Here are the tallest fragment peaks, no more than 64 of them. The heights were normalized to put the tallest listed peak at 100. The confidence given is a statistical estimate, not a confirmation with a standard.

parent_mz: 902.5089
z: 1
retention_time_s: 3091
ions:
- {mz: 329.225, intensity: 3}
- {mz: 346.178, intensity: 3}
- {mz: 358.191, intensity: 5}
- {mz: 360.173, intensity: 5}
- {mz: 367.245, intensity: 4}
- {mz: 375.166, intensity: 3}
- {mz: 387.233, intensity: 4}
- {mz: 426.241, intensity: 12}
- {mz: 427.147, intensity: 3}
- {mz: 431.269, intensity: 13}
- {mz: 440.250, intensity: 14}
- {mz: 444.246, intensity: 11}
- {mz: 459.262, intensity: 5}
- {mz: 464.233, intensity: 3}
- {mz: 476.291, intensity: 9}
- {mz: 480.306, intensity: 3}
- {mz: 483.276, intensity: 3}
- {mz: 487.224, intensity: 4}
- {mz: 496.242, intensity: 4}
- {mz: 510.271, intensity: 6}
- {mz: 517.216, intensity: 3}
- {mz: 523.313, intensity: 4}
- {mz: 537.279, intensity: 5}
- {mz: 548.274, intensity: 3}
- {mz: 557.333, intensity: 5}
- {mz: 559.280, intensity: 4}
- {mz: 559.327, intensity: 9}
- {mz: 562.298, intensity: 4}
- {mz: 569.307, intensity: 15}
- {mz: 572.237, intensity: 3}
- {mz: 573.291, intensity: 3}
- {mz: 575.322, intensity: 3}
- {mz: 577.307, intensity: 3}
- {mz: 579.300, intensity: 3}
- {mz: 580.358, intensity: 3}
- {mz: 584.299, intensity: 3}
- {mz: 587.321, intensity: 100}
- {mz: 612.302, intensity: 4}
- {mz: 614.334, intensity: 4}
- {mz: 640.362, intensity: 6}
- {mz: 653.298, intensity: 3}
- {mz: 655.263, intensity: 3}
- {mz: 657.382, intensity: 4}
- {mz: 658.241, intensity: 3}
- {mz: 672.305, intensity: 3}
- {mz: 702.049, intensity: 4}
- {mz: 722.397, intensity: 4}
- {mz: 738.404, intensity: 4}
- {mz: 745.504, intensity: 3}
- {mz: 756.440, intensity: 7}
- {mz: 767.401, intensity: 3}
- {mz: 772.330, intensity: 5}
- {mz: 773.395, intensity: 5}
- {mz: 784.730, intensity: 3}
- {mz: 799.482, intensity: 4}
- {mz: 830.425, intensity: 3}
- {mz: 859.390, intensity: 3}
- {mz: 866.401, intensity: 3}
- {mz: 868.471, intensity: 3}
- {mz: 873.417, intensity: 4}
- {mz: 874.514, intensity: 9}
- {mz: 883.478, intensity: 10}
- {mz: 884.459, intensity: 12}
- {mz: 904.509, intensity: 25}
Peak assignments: {"b3": 346.178, "y4-H2O": 426.241, "a4": 431.269, "int PTLQ": 440.250, "y4": 444.246, "b4": 459.262, "y5": 557.333, "a5": 559.327, "b5-H2O": 569.307, "b5": 587.321, "y6-H2O": 640.362, "y7-NH3": 738.404}
Best candidate: FPTLQPTV
Estimated confidence: fairly confident
Modifications: none
Molecular formula: C43H67N9O12
Intensity explained: 46%
Bonds covered: 3 of 7
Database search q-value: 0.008
Stretches of unproven order: F1-T3, P6-V8

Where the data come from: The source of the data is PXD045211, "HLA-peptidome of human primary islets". The sample was taken from Homo sapiens. The sample: material: pancreatic islets; clinical group: non-diabetic donor; treatment: none (untreated); extract: HLA class I-bound peptides (W6/32 immunoprecipitation). The workflow contained no protease digestion step. The measurements were made on timsTOF SCP.